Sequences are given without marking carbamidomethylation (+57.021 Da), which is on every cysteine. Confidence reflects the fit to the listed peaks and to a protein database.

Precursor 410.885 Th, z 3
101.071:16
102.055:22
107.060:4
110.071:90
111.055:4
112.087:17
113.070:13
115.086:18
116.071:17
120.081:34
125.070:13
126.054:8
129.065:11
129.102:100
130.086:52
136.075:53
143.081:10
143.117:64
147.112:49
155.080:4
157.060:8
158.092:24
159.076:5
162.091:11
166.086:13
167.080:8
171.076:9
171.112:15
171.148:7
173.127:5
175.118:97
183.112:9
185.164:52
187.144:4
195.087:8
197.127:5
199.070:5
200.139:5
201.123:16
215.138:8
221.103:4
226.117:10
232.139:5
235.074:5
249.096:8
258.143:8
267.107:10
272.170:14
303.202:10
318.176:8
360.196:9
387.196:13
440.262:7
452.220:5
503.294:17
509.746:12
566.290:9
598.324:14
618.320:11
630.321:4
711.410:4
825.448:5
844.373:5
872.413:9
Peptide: VIEDRDSQLR (0.90)
Molecular formula: C50H87N17O19; Explained intensity: 26%; Order not fixed by the main ion series: E3-R5, S7-L9
What each peak is:
175.118 → y1
503.294 → y4
618.320 → y5
509.746 → y8++
566.290 → y9++
158.092 → y1-NH3
872.413 → y7-NH3
185.164 → a2
101.071 → Q immonium
102.055 → E immonium
112.087 → R-NH3 immonium

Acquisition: Source organism: Homo sapiens. Protease used: trypsin. These are HCD spectra acquired on Q Exactive.